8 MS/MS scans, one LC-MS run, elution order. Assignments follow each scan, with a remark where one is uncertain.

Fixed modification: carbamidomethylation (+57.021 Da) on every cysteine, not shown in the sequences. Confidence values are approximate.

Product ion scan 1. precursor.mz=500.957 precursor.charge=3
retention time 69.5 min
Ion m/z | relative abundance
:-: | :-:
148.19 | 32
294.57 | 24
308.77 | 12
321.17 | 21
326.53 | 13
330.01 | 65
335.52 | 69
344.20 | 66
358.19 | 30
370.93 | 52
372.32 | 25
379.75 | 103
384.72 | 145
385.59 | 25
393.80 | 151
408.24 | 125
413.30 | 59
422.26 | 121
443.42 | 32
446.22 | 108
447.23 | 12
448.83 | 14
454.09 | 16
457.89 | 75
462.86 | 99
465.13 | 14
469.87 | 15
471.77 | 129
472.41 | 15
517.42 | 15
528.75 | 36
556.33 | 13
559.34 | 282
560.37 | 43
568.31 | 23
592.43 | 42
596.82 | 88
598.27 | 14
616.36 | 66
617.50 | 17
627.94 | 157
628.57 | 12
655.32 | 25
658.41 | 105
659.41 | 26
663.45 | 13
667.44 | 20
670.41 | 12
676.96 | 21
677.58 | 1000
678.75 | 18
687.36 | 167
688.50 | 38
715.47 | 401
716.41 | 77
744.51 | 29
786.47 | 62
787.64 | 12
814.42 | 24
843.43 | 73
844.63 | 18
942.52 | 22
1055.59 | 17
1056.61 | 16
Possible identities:
* MRQTVAVGVIKAVE 0.99
Ions assigned: 677.58 = b13^2; 715.47 = y7; 559.34 = y5; 687.36 = b6; 627.94 = b12^2; 393.80 = b7^2; 384.72 = b7-18^2; 471.77 = b9^2; 408.24 = y8^2; 422.26 = b8^2; 446.22 = y4; 658.41 = y6; 462.86 = b9-18^2; 716.41 = y7+i; 843.43 = b8; 344.20 = b6^2; 616.36 = b5; 786.47 = b7; 560.37 = y5+i; 592.43 = b11^2; 688.50 = b6+i; 148.19 = y1; 443.42 = y9^2; 358.19 = y7^2; 814.42 = y8; 942.52 = b9; 617.50 = b5+i; 1055.59 = b10; 787.64 = b7+i; 447.23 = y4+i

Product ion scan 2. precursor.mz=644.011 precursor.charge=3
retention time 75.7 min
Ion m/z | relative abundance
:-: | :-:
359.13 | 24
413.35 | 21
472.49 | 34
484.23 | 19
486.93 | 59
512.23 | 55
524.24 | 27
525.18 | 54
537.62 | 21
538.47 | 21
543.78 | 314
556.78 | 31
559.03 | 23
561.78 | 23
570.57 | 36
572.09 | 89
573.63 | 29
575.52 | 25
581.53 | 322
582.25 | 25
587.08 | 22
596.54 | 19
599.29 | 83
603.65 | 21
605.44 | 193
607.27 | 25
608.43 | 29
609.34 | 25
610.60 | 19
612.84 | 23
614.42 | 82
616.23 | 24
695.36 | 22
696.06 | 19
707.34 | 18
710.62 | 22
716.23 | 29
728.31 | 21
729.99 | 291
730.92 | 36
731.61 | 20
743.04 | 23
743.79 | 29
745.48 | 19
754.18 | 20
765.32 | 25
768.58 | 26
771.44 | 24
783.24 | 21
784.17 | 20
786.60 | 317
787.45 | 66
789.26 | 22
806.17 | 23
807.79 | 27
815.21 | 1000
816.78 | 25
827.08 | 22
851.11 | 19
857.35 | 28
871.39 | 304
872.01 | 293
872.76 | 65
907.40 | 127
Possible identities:
* SLKTGNAGARN(deam)ACGVIGIAV 0.70
* SLKTGN(deam)AGARNACGVIGIAV 0.10
Too few site-determining ions to place the modification firmly.
Ions assigned for the first candidate: 815.21 = b17^2; 581.53 = b18^3; 786.60 = b16^2; 543.78 = b17^3; 871.39 = b18^2; 729.99 = b15^2; 605.44 = b19^3; 907.40 = b19^2; 572.09 = b12^2; 359.13 = y4

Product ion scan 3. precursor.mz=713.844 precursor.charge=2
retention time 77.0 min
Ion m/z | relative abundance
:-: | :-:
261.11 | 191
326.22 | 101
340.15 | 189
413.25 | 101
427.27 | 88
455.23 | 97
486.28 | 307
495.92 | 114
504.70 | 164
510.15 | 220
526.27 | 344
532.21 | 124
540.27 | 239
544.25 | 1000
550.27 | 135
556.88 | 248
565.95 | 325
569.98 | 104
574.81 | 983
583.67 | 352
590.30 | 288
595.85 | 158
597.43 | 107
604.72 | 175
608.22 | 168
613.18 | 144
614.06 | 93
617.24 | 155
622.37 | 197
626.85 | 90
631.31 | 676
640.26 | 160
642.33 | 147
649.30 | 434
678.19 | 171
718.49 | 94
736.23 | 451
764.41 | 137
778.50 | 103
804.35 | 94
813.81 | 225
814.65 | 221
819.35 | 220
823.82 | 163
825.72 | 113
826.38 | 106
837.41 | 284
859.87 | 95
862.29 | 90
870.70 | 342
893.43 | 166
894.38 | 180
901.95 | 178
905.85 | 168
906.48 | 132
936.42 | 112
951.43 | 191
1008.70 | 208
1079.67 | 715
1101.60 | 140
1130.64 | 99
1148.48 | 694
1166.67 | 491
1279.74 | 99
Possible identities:
* (+26)-DALSHVSTGGGASLE 0.85
Ions assigned: 1079.67 = b12; 1148.48 = b13-18; 631.31 = b6-18; 1166.67 = b13; 736.23 = b7; 649.30 = b6; 590.30 = y7; 837.41 = b8; 819.35 = b8-18; 261.11 = y2; 951.43 = b10; 894.38 = b9; 1101.60 = y12; 550.27 = b5; 532.21 = b5-18; 778.50 = y9; 326.22 = b3; 413.25 = b4; 1279.74 = b14

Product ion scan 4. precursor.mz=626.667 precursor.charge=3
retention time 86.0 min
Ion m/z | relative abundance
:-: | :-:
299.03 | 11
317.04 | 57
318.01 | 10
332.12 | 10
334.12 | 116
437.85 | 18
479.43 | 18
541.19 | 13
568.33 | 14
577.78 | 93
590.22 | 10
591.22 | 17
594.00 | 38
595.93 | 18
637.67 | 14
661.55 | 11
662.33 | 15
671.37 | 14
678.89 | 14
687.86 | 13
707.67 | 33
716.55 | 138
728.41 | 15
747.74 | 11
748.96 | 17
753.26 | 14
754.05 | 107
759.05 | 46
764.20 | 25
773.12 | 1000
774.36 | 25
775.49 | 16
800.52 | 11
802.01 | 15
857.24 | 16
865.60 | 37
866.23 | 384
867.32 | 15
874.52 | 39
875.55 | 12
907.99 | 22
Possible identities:
* (+26)-TGIHRAIVPSGASTGIWE 0.85
Ions assigned: 773.12 = b16^2; 866.23 = b17^2; 716.55 = b15^2; 334.12 = y2; 577.78 = b17^3; 874.52 = b8; 594.00 = b12^2; 875.55 = b8+i

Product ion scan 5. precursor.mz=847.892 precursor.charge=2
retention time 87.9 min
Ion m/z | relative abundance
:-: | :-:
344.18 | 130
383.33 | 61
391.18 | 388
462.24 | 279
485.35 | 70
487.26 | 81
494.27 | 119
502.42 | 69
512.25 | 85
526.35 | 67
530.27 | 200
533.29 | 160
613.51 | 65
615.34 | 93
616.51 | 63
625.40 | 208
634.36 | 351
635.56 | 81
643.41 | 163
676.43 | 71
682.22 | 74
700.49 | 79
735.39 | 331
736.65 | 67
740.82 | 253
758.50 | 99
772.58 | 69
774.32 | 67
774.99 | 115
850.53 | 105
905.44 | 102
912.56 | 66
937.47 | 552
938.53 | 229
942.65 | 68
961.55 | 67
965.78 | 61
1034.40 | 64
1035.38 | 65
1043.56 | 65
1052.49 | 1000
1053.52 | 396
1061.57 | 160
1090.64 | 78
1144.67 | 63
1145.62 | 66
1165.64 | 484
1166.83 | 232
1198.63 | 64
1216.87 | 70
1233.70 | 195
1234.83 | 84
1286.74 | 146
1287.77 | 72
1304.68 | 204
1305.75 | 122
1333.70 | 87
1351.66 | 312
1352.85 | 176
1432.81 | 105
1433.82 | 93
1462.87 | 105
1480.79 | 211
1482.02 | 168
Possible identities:
* TIEWLDSN(deam)TTAAKDE 0.98
Ions assigned: 1052.49 = y10; 937.47 = y9; 1165.64 = y11; 1053.52 = y10+i; 391.18 = y3; 634.36 = y6; 735.39 = y7; 1351.66 = y12; 462.24 = y4; 740.82 = y13^2; 1166.83 = y11+i; 938.53 = y9+i; 1480.79 = y13; 625.40 = b5-18; 1304.68 = b12; 530.27 = b4; 1233.70 = b11; 1352.85 = y12+i; 643.41 = b5; 533.29 = y5; 1061.57 = b9; 1286.74 = b12-18; 344.18 = b3; 1305.75 = b12+i; 850.53 = y8; 1432.81 = b13; 758.50 = b6; 615.34 = a5; 1433.82 = b13+i; 1333.70 = y12-18; 512.25 = b4-18; 1234.83 = b11+i; 676.43 = y12^2; 502.42 = a4; 1145.62 = b10-17; 1035.38 = y10-17; 1043.56 = b9-18; 1034.40 = y10-18; 1144.67 = b10-18

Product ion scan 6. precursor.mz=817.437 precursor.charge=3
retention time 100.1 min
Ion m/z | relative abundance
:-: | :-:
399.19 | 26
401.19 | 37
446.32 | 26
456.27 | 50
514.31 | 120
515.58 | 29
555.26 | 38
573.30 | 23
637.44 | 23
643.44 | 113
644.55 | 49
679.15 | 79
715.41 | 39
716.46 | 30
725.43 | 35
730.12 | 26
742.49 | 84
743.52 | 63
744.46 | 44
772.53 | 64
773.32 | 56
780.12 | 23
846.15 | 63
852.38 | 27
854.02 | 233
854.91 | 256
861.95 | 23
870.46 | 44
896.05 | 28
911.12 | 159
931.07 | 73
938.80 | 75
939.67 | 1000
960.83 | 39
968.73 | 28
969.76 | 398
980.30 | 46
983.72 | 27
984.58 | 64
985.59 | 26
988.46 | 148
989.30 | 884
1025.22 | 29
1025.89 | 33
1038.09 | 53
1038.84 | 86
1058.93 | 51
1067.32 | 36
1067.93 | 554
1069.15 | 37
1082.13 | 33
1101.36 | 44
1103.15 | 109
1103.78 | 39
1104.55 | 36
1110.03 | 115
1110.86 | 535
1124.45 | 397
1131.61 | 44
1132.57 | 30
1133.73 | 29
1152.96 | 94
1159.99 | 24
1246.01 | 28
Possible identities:
* MVGSVVGIYNGKLFNQVEIRPE as its M+1 isotope 0.65
* MVGSVVGIYN(deam)GKLFNQVEIRPE 0.30
Either deamidation, or the instrument picked a heavier isotope.
Ions assigned for the first candidate: 854.91 = b16^2; 854.02 = y14^2; 988.46 = y17^2; 514.31 = y4; 1110.03 = y20^2; 643.44 = y5; 1103.15 = b20^2; 742.49 = y6; 984.58 = y8; 772.53 = y13^2; 456.27 = b5-18; 644.55 = y5+i; 1131.61 = y9; 870.46 = y7; 401.19 = y3; 1132.57 = y9+i; 1025.22 = b19^2; 968.73 = b18^2; 985.59 = y8+i; 573.30 = b6

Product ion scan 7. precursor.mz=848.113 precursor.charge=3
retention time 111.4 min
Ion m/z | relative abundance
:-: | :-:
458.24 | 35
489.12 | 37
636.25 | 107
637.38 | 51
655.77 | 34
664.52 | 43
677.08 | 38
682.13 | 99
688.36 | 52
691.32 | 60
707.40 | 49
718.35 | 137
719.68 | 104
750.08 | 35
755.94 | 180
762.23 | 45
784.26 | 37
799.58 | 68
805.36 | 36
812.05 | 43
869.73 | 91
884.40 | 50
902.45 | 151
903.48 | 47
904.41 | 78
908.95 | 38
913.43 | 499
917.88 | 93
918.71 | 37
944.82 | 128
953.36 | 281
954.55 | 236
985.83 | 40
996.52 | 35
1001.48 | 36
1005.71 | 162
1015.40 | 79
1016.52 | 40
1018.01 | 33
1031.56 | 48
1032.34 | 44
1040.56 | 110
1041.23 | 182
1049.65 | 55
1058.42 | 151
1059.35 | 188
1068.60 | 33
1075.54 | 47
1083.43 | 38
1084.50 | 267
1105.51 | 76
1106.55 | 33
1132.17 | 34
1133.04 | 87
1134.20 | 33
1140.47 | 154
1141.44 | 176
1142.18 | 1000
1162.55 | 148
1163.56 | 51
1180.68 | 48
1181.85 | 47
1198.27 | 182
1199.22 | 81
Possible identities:
* MKYLAAYLLLTVGGKDSPSASDIE 0.90
Ions assigned: 1142.18 = y22^2; 913.43 = b17^2; 1084.50 = b21^2; 1198.27 = b23^2; 902.45 = y9-18; 1162.55 = y12; 718.35 = y7; 1040.56 = b20^2; 719.68 = b13^2; 682.13 = y14^2 or b12-18^2; 869.73 = b16^2; 1105.51 = y11; 1049.65 = b9-18; 1163.56 = y12+i; 1180.68 = b10; 903.48 = y9-18+i; 812.05 = b15^2; 805.36 = y8; 1106.55 = y11+i

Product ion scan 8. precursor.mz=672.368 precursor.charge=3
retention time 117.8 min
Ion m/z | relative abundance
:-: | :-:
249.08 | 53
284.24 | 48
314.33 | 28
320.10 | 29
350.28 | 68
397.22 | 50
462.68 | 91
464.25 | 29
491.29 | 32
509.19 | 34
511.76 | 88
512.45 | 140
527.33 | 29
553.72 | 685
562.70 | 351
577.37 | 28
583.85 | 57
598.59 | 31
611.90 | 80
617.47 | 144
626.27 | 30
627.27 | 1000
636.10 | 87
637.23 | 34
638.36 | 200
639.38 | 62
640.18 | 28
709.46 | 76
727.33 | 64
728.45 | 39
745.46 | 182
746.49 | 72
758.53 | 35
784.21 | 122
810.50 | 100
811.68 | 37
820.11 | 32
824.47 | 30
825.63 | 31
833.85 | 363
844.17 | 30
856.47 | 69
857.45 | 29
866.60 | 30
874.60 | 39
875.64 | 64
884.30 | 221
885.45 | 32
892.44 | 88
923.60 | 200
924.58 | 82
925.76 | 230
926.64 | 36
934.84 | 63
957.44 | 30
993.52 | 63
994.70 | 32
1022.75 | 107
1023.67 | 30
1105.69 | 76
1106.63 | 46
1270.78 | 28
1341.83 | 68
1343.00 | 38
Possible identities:
* (+26)-TGVIKPGMIVTFAPAGVTTE 0.70
Ions assigned: 627.27 = b12-18^2 or b12-17^2; 833.85 = b17^2; 562.70 = b11^2; 925.76 = b19-18^2; 884.30 = b18^2; 923.60 = b9; 745.46 = y8; 784.21 = b16^2; 1022.75 = b10; 810.50 = b8; 462.68 = b9^2; 511.76 = b10^2; 892.44 = y9; 636.10 = b12^2; 924.58 = b9+i; 1105.69 = b11-18; 350.28 = y3; 1341.83 = b13; 727.33 = y8-18; 993.52 = y10; 249.08 = y2; 397.22 = b4; 284.24 = b3; 1106.63 = b11-18+i; 728.45 = y8-18+i; 1343.00 = b13+i; 811.68 = b8+i; 994.70 = y10+i; 1023.67 = b10+i; 866.60 = y17^2; 577.37 = y6; 1270.78 = b12

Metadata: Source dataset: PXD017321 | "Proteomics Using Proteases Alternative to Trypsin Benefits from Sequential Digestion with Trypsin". Sampled organism(s): Schizosaccharomyces pombe OY26. MS/MS on LTQ Orbitrap Elite, fragmentation by CID. Fragment m/z values are accurate only to about 0.5.